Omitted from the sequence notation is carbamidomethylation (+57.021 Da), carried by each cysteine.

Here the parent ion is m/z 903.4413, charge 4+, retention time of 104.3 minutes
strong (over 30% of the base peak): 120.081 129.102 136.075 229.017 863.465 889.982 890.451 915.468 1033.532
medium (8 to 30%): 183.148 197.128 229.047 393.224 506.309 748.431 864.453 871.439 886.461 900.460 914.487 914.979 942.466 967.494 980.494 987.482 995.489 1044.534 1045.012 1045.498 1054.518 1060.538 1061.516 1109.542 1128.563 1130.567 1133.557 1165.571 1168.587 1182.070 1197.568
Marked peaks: 393.224 [y3 +FAR] | 506.309 [y4 +I] | 748.431 [y6 +EL] | 863.465 [y7 +D] | 886.461 [b15 2+] | 914.979 [b16 2+ +G] | 980.494 [b17 2+ +M] | 1045.012 [b18 2+ +E] | 1109.542 [b19 2+ +E] | 120.081 [imm F]
Rank 1: KTGQEIPVNVRFCLEGMEESGSEGLDELIFAR
Conf.: fairly high, 90%
Matched intensity: 27%
Protein: Cytosolic non-specific dipeptidase (CNDP2, Q96KP4)
Location: 149-180
Protein's organism: Homo sapiens
Measured neutral mass: 3609.736 Da

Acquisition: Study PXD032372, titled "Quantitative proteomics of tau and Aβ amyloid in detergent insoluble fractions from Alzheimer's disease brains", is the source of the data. Taxon: Homo sapiens. Sample details: material: frontal cortex; clinical group: Alzheimer's disease. For digestion, Lys-N was used. Instrument: Orbitrap Eclipse; fragmentation: HCD.